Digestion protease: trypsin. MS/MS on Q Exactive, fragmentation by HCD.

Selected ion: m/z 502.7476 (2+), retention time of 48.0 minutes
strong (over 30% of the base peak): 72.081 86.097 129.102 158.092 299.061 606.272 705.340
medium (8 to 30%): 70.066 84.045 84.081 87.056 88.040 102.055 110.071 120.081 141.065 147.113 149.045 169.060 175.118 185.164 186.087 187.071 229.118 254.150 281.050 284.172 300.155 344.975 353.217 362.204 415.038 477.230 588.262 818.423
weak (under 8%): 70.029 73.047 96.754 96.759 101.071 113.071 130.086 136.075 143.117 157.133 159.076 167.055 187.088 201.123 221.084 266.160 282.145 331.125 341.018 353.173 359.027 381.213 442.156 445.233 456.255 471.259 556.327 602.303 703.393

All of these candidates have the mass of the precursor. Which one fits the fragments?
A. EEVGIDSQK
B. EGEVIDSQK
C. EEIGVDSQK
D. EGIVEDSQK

Candidate D. Tally of matched b and y ions: 3 for A, 5 for B, 3 for C and 9 for D.

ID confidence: 0.99
Peak annotations: L/I immonium (86.10) | V immonium (72.08) | y5 (606.27) | y6 (705.34) | y1-H2O (129.10) | y4 (477.23) | K-NH3 immonium (84.08) | y1 (147.11) | b2 (187.07) | b2-H2O (169.06) | D immonium (88.04) | E-H2O immonium (84.05) | y5-H2O (588.26) | y3 (362.20) | y7 (818.42) | internal VE (229.12) | a1 (102.06) | b3 (300.16) | y1-NH3 (130.09) | y6^2 (353.17) | Q immonium (101.07) | b4-H2O (381.21) | b3-H2O (282.15) | internal VE-CO (201.12) | internal DSQ (331.13) | a2 (159.08)